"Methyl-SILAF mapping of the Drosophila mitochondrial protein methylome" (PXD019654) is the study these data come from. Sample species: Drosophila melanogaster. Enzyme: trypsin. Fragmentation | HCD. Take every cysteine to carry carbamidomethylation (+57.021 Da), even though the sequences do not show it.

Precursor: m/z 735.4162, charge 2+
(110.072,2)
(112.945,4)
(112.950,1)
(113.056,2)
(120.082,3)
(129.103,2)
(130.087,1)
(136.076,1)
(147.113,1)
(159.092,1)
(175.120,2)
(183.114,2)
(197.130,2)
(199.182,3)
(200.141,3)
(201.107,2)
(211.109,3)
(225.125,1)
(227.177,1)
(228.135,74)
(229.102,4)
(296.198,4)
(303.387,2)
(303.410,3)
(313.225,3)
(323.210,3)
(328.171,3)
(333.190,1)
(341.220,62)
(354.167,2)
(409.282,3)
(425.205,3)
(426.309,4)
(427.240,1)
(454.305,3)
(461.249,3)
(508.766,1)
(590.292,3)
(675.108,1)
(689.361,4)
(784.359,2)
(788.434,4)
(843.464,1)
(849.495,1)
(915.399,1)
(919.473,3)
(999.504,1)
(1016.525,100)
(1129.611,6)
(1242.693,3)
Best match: INLIPMVVEQTGR
Conf.: very high
Calculated mass: 1468.8072 Da
Backbone bonds with an ion: 10 of 12
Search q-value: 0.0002
Assigned peaks:
(110.072,2) ?
(112.945,4) ?
(112.950,1) ?
(113.056,2) ?
(120.082,3) ?
(129.103,2) ?
(130.087,1) ?
(136.076,1) ?
(147.113,1) ?
(159.092,1) ?
(175.120,2) y1
(183.114,2) ?
(197.130,2) ?
(199.182,3) LI-CO internal
(200.141,3) a2
(201.107,2) PM-CO internal
(211.109,3) b2-NH3
(225.125,1) ?
(227.177,1) LI internal
(228.135,74) b2
(229.102,4) PM internal
(296.198,4) ?
(303.387,2) ?
(303.410,3) ?
(313.225,3) a3
(323.210,3) b3-H2O
(328.171,3) PMV internal
(333.190,1) y3
(341.220,62) b3
(354.167,2) ?
(409.282,3) ?
(425.205,3) ?
(426.309,4) a4
(427.240,1) PMVV internal
(454.305,3) b4
(461.249,3) y4
(508.766,1) y9^2
(590.292,3) y5
(675.108,1) ?
(689.361,4) y6
(784.359,2) ?
(788.434,4) y7
(843.464,1) ?
(849.495,1) ?
(915.399,1) ?
(919.473,3) y8
(999.504,1) y9-NH3
(1016.525,100) y9
(1129.611,6) y10
(1242.693,3) y11